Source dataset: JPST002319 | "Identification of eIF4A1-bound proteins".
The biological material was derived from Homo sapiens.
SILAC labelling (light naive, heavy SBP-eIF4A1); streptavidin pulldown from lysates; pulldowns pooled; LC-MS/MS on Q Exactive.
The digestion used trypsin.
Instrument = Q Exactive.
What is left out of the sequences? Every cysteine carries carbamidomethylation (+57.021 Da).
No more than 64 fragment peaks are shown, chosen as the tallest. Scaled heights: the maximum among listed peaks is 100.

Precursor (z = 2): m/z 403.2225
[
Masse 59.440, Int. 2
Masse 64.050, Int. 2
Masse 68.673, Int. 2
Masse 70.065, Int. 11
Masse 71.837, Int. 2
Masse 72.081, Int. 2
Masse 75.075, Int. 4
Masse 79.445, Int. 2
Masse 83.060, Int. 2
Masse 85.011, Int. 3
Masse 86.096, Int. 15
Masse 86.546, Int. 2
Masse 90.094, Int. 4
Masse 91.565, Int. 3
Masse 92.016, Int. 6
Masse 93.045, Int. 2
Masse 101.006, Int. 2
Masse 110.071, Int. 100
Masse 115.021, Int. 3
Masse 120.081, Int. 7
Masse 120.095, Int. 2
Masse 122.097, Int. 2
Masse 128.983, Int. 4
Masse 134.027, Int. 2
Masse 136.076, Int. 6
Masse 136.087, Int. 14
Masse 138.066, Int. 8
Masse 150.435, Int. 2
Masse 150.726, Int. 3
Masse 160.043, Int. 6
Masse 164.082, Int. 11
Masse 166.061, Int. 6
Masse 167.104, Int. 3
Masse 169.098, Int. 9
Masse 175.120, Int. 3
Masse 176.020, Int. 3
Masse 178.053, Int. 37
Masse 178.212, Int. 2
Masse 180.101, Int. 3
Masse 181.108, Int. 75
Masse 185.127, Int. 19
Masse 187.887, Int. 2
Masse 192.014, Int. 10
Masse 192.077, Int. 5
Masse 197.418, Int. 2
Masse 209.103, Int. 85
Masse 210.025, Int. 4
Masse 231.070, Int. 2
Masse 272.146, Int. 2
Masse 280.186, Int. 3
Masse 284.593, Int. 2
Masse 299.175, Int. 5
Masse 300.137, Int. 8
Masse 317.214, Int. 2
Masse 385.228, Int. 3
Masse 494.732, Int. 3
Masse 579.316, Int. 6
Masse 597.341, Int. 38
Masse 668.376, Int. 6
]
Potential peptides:
#1 HAPAMLR(+10.01) (confidence 0.80)
Measured neutral mass: 804.430 Da
Assignments: 110.071 imm H, 209.103 b2, 181.108 a2, 597.341 y5, 185.127 y1, 86.096 imm L/I, 70.065 imm P, 169.098 AP internal, 300.137 PAM internal, 668.376 y6, 299.175 y5^2